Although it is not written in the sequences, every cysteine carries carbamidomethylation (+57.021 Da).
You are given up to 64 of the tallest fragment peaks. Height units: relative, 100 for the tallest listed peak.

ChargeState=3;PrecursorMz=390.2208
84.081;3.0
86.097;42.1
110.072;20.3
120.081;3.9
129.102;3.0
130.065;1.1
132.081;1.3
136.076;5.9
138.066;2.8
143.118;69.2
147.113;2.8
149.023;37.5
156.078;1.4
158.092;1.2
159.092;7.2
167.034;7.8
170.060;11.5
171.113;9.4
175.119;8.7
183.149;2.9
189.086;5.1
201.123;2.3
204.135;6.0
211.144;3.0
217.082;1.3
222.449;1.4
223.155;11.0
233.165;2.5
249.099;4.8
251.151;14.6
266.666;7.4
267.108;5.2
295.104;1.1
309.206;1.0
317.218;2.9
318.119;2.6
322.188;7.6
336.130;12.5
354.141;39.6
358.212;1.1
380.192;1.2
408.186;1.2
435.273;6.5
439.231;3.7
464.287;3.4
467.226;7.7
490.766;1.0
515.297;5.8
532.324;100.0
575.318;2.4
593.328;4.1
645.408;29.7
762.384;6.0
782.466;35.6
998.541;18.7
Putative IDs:
  GLSEHLPLFR (0.99)
Precursor error: +0.5 ppm
Share of listed intensity explained: 80%
Cleavages seen: 7 of 9
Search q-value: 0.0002
From protein: Major facilitator superfamily (MFS) profile domain-containing protein (SMACR_08653, A0A8S8ZLE2)
Position in protein: 65-74
Measured neutral mass: 1167.641 Da
Peak assignments:
532.324,y4
143.118,a2
86.097,immonium L/I
354.141,internal SEH
782.466,y6
645.408,y5
110.072,immonium H
998.541,y8
251.151,internal HL
336.130,internal SEH-H2O
223.155,internal HL-CO
171.113,b2
175.119,y1
467.226,internal LSEH
322.188,y2
266.666,y4²⁺
435.273,y3
515.297,y4-NH3
267.108,internal EH
189.086,internal SE-CO
249.099,internal EH-H2O
120.081,immonium F
211.144,internal LP
183.149,internal LP-CO
201.123,internal LS
217.082,internal SE
380.192,internal EHL
158.092,y1-NH3
358.212,internal PLF
490.766,y8-H2O²⁺

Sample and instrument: This one is from Sordaria macrospora. Experimental condition: material: mycelium; medium: biomalt maize medium (BMM), liquid; time: 3 days growth; extract: anti-TagRFP-T pulldown, in-gel tryptic digest. Peptides were produced with trypsin as the protease. Acquisition was done on Q Exactive HF. Processing: isotope clusters collapsed and converted to charge 1; other peaks left as measured.